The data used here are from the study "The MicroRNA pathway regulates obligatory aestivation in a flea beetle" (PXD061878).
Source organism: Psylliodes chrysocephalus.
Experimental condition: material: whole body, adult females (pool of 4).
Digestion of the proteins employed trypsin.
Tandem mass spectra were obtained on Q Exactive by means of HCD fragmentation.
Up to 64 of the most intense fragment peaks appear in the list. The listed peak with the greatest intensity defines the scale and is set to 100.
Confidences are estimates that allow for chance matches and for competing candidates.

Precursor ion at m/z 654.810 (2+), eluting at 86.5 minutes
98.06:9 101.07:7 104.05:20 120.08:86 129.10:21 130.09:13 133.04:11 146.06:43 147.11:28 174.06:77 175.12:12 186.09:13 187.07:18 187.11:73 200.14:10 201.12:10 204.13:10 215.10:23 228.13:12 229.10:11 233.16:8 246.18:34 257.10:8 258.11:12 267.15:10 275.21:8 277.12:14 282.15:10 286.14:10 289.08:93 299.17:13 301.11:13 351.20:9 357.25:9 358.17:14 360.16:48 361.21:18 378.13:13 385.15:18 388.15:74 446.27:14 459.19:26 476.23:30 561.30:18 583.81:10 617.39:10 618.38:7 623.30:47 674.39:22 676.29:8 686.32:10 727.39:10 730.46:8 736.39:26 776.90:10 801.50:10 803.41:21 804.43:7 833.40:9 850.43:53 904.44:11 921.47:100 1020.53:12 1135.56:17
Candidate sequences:
  [Acetyl]-MDVANLFDDVK - firm, 99%
Molecular formula: C57H89N13O20S
Calculated mass: 1307.6068 Da
Intensity explained: 74%
Cleavages seen: 10 of 10
Protein match: Signal peptidase complex catalytic subunit SEC11 (PSYICH_LOCUS2828, A0A9P0G3U2)
Protein positions: 1-11
Species: Psylliodes chrysocephalus
Precursor neutral mass: 1307.605 Da
Matched peaks:
104.05	imm. M
120.08	imm. F
129.10	y1-H2O
130.09	y1-NH3
146.06	a1
147.11	y1
174.06	b1
186.09	int. AN
187.11	int. DV-CO
200.14	int. NL-CO
215.10	int. DV
228.13	int. NL
246.18	y2
286.14	int. DVA
289.08	b2
299.17	int. ANL
360.16	a3
361.21	y3
378.13	int. FDD
388.15	b3
459.19	b4
476.23	y4
623.30	y5
686.32	b6
736.39	y6
833.40	y7-NH3
850.43	y7
904.44	y8-NH3
921.47	y8
1020.53	y9
1135.56	y10